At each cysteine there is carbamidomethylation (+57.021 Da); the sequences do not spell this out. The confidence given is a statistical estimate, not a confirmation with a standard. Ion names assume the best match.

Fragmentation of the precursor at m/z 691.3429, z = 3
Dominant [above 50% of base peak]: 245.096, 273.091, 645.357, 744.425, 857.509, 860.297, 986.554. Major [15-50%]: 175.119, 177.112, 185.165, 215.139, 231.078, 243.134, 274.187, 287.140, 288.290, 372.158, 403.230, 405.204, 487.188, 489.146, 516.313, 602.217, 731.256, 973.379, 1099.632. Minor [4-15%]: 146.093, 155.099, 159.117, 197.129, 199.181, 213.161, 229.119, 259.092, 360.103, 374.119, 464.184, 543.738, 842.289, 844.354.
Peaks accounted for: 744.425 -> y6; 645.357 -> y5; 860.297 -> b7; 857.509 -> y7; 986.554 -> y8; 245.096 -> a2; 273.091 -> b2; 274.187 -> y2; 516.313 -> y4; 243.134 -> internal EL; 973.379 -> b8; 731.256 -> b6; 372.158 -> b3; 403.230 -> y3; 185.165 -> internal LV-CO; 1099.632 -> y9; 487.188 -> b4; 175.119 -> y1; 602.217 -> b5; 215.139 -> internal EL-CO; 489.146 -> internal DDEE; 842.289 -> b7-H2O; 229.119 -> internal VE; 374.119 -> internal DEE; 360.103 -> internal DDE; 213.161 -> internal LV; 259.092 -> internal EE
Shortlist:
1. [Delta:H(2)C(2)]-DMVDDEELLELVELEVR | 0.90
Monoisotopic mass: 2071.0031 Da
Backbone bonds with an ion: 15 of 16
Measured neutral mass: 2071.007 Da
Residues the ladder does not order: D1-M2

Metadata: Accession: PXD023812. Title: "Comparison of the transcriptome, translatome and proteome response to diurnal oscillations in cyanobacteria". Biological source: Synechocystis sp. PCC 6803 substr. GT-I. The sample: strain: PCC 6803 substrain GT-I; material: cells; medium: BG-11; setting: turbidostat photobioreactor, artificial day-night light regime, 7% CO2. Peptides were generated by digestion with trypsin. Run on Q Exactive HF, fragmented with HCD.